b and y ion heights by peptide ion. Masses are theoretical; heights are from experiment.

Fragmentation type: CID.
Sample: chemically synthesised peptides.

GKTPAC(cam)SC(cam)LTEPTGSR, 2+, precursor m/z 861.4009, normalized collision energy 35
287.171 (6) <b3>
319.172 (2) <y3>
384.224 (2) <b4>
420.220 (2) <y4>
455.261 (10) <b5>
488.223 (1) <b9++>
517.273 (69) <y5>
538.747 (1) <b10++>
554.259 (1) <y10++>
603.268 (1) <b11++>
615.292 (3) <b6>
634.274 (9) <y11++>
646.315 (17) <y6>
669.792 (3) <y12++>
702.318 (3) <b13++>
702.324 (3) <b7>
718.319 (100) <y13++>
747.363 (26) <y7>
768.843 (47) <y14++>
774.345 (4) <b15++>
832.890 (9) <y15++>
975.439 (3) <b9>
1020.478 (15) <y9>
1076.486 (5) <b10>
1107.510 (26) <y10>
1205.529 (34) <b11>
1267.541 (20) <y11>
1338.578 (7) <y12>
1403.629 (1) <b13>
1435.630 (61) <y13>
1460.651 (1) <b14>
1536.678 (11) <y14>
1547.683 (1) <b15>

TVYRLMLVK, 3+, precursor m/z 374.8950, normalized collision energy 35
147.113 (1) <y1>
201.123 (8) <b2>
246.181 (1) <y2>
260.648 (1) <b4++>
302.199 (1) <y5++>
317.190 (1) <b5++>
359.265 (1) <y3>
364.187 (1) <b3>
380.249 (1) <y6++>
382.710 (1) <b6++>
439.252 (1) <b7++>
461.781 (100) <y7++>
488.786 (1) <b8++>
490.306 (1) <y4>
511.315 (5) <y8++>
520.288 (1) <b4>
603.390 (1) <y5>
633.372 (1) <b5>
764.412 (1) <b6>
877.496 (1) <b7>

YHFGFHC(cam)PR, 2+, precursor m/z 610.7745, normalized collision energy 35
175.119 (2) <y1>
253.113 (2) <b4++>
272.172 (6) <y2>
285.134 (2) <y4++>
301.130 (53) <b2>
387.179 (2) <y6++>
395.177 (1) <b6++>
432.202 (25) <y3>
448.198 (31) <b3>
460.713 (15) <y7++>
475.192 (2) <b7++>
505.219 (10) <b4>
529.243 (30) <y8++>
569.261 (20) <y4>
652.288 (10) <b5>
716.330 (9) <y5>
773.351 (46) <y6>
789.347 (10) <b6>
920.420 (100) <y7>
949.377 (8) <b7>
1046.430 (3) <b8>
1057.479 (1) <y8>

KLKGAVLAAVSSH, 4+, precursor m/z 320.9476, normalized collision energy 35
122.058 (1) <y2++>
143.106 (1) <b4+++>
156.077 (7) <y1>
165.574 (2) <y3++>
166.785 (1) <b5+++>
199.808 (1) <b6+++>
214.155 (1) <b4++>
215.108 (9) <y4++>
237.502 (1) <b7+++>
242.186 (3) <b2>
243.109 (2) <y2>
249.674 (1) <b5++>
250.627 (2) <y5++>
261.181 (1) <b8+++>
284.860 (2) <b9+++>
286.145 (2) <y6++>
299.208 (1) <b6++>
317.883 (1) <b10+++>
330.141 (31) <y3>
342.687 (1) <y7++>
346.894 (4) <b11+++>
347.201 (4) <y11+++>
355.750 (5) <b7++>
370.281 (1) <b3>
391.268 (25) <b8++>
426.787 (100) <b9++>
427.303 (100) <b4>
429.209 (7) <y4>
476.321 (4) <b10++>
498.340 (1) <b5>
500.246 (1) <y5>
519.837 (1) <b11++>
563.353 (1) <b12++>
571.283 (1) <y6>
576.840 (1) <y12++>
597.408 (1) <b6>
710.492 (1) <b7>
781.529 (1) <b8>
783.436 (1) <y8>
852.567 (1) <b9>

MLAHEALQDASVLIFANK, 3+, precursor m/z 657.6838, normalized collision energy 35
227.118 (2) <b4++>
245.132 (3) <b2>
261.156 (14) <y2>
291.639 (1) <b5++>
316.169 (1) <b3>
327.157 (1) <b6++>
332.193 (19) <y3>
353.218 (3) <y6++>
402.753 (3) <y7++>
446.269 (4) <y8++>
447.729 (11) <b8++>
453.228 (4) <b4>
479.261 (56) <y4>
505.242 (21) <b9++>
540.761 (51) <b10++>
582.270 (9) <b5>
584.277 (21) <b11++>
592.345 (68) <y5>
603.330 (9) <y11++>
633.811 (53) <b12++>
653.308 (1) <b6>
695.390 (3) <y13++>
705.429 (73) <y6>
746.895 (100) <b14++>
766.392 (8) <b7>
804.498 (15) <y7>
820.429 (35) <b15++>
828.441 (6) <y15++>
855.948 (16) <b16++>
891.530 (30) <y8>
894.450 (5) <b8>
920.502 (1) <y17++>
962.567 (3) <y9>
1009.477 (3) <b9>
1077.594 (5) <y10>
1080.514 (4) <b10>
1167.546 (5) <b11>
1205.652 (1) <y11>
1266.615 (1) <b12>
1379.699 (1) <b13>

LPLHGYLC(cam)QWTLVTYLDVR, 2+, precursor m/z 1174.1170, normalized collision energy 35
389.214 (7) <y3>
461.287 (16) <b4>
502.298 (10) <y4>
518.309 (8) <b5>
540.308 (4) <y9++>
633.348 (1) <y10++>
665.362 (22) <y5>
681.372 (29) <b6>
685.340 (1) <b11++>
766.409 (100) <y6>
777.393 (4) <y12++>
791.416 (1) <b13++>
794.456 (26) <b7>
865.478 (52) <y7>
915.466 (1) <y14++>
923.471 (1) <b15++>
943.977 (3) <y15++>
954.487 (15) <b8>
978.562 (36) <y8>
1037.527 (2) <b17++>
1079.609 (57) <y9>
1082.545 (30) <b9>
1087.061 (2) <b18++>
1265.689 (46) <y10>
1268.625 (31) <b10>
1369.672 (14) <b11>
1393.747 (29) <y11>
1482.756 (25) <b12>
1553.778 (72) <y12>
1581.825 (54) <b13>
1666.862 (48) <y13>
1682.872 (8) <b14>
1829.925 (24) <y14>
1845.936 (6) <b15>
1886.947 (61) <y15>
1959.020 (5) <b16>

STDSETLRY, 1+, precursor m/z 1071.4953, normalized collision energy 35
304.114 (1) <b3>
338.182 (1) <y2>
391.146 (1) <b4>
451.266 (1) <y3>
520.189 (1) <b5>
552.314 (14) <y4>
621.236 (1) <b6>
681.357 (2) <y5>
734.320 (1) <b7>
768.389 (100) <y6>
883.416 (4) <y7>
890.421 (14) <b8>
984.463 (1) <y8>

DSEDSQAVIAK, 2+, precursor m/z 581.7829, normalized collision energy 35
203.066 (10) <b2>
218.150 (41) <y2>
251.173 (1) <y5++>
315.203 (5) <y6++>
331.234 (89) <y3>
332.109 (28) <b3>
416.232 (1) <y8++>
430.302 (36) <y4>
447.136 (21) <b4>
480.753 (28) <y9++>
501.340 (37) <y5>
524.269 (9) <y10++>
534.168 (14) <b5>
629.398 (22) <y6>
662.226 (14) <b6>
716.430 (48) <y7>
733.263 (22) <b7>
831.457 (79) <y8>
832.332 (100) <b8>
945.416 (56) <b9>
960.500 (28) <y9>
1016.453 (21) <b10>

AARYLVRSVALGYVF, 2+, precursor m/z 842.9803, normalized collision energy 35
265.155 (5) <y2>
299.183 (14) <b3>
415.753 (10) <b7++>
428.218 (3) <y3>
459.269 (9) <b8++>
462.246 (5) <b4>
485.239 (3) <y4>
506.285 (2) <y9++>
508.804 (9) <b9++>
544.322 (21) <b10++>
575.330 (11) <b5>
598.324 (3) <y5>
600.864 (24) <b11++>
612.361 (7) <y11++>
629.375 (31) <b12++>
669.361 (3) <y6>
674.398 (21) <b6>
710.907 (100) <b13++>
760.441 (56) <b14++>
768.429 (6) <y7>
771.943 (22) <y13++>
807.462 (7) <y14++>
830.500 (7) <b7>
855.461 (1) <y8>
917.532 (3) <b8>
1011.562 (14) <y9>
1016.600 (4) <b9>
1087.637 (3) <b10>
1110.631 (14) <y10>
1200.721 (1) <b11>
1223.715 (19) <y11>
1257.743 (3) <b12>
1386.778 (48) <y12>
1420.806 (4) <b13>
1519.874 (1) <b14>
1542.879 (1) <y13>
1613.916 (1) <y14>